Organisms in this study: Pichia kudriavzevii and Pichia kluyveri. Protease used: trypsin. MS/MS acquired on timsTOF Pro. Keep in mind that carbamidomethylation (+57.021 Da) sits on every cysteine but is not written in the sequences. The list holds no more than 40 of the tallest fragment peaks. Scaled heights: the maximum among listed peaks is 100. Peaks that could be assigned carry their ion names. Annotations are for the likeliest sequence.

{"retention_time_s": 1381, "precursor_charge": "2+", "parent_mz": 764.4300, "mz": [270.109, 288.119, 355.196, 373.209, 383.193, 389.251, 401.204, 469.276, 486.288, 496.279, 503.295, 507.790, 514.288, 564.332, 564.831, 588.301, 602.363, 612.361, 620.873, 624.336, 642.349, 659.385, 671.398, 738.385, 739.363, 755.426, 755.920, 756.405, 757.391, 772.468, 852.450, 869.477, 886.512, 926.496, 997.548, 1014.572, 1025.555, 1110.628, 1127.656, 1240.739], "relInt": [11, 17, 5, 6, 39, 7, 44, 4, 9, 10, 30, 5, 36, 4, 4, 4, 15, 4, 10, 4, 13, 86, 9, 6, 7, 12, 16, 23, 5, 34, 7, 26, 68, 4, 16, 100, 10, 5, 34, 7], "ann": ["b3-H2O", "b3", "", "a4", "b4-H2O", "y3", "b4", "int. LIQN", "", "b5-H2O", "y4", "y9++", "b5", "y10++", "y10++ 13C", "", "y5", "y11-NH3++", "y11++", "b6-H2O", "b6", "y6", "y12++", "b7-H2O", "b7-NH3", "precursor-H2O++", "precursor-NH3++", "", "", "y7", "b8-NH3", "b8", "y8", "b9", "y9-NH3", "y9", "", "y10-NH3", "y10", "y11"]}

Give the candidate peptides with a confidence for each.
DATLIQNLGVNTIR
Confidence: 99%

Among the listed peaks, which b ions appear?
b3, b4, b5, b6, b8 and b9.

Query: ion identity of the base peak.
m/z 1014.572 = y9; the last 9 residues (QNLGVNTIR), charge 1+.

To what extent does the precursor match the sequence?
Theoretical m/z 764.4281; mass error +2.5 ppm.